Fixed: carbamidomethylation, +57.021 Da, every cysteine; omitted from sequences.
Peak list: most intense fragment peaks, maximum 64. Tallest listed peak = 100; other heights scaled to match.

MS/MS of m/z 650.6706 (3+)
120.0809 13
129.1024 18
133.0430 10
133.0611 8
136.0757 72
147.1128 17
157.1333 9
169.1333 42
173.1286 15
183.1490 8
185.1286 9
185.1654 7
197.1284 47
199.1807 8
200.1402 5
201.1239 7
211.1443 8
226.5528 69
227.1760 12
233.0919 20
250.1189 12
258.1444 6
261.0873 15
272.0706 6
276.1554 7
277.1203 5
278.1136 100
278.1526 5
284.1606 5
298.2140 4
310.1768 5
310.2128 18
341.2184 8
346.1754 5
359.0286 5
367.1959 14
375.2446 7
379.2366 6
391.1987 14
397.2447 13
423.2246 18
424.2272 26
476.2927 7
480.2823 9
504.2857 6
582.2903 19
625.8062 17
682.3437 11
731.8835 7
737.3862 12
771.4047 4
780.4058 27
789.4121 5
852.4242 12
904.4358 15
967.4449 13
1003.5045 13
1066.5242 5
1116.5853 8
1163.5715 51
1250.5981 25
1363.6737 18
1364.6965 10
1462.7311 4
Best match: YNLPVLSPVDDEGRFTK
Match probability: 0.99
Elemental formula: C88H136N22O28 | Precursor error: +0.3 ppm | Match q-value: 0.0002 | Protein match: Isoleucine--tRNA ligase (ileS, A0ABX5QSI5)
Peak assignments: 120.0809 = imm. F | 129.1024 = y1-18 | 136.0757 = imm. Y | 147.1128 = y1 | 169.1333 = int PV-28 | 173.1286 = int LS-28 | 183.1490 = int LP-28 | 197.1284 = int PV | 201.1239 = int LS | 211.1443 = int LP | 250.1189 = a2 | 261.0873 = b2-17 | 278.1136 = b2 | 284.1606 = int SPV | 310.2128 = int LPV | 391.1987 = b3 | 397.2447 = int PVLS | 582.2903 = y10^2+ | 625.8062 = y11^2+ | 682.3437 = y12^2+ | 731.8835 = y13^2+ | 737.3862 = y6 | 771.4047 = y14-18^2+ | 780.4058 = y14^2+ | 852.4242 = y7 | 967.4449 = y8 | 1066.5242 = y9 | 1163.5715 = y10 | 1250.5981 = y11 | 1363.6737 = y12 | 1462.7311 = y13

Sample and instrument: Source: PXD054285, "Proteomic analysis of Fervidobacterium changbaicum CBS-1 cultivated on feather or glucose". Sample from Fervidobacterium changbaicum. Bead-beating protein extraction, short SDS-PAGE migration, single band excision, cysteine alkylation, trypsin digestion; Exploris 480 data-dependent acquisition, label-free spectral counting. Experimental condition: strain: CBS-1; genome: CP026721. Proteolytic enzyme: trypsin. MS/MS acquired on Orbitrap Exploris 480.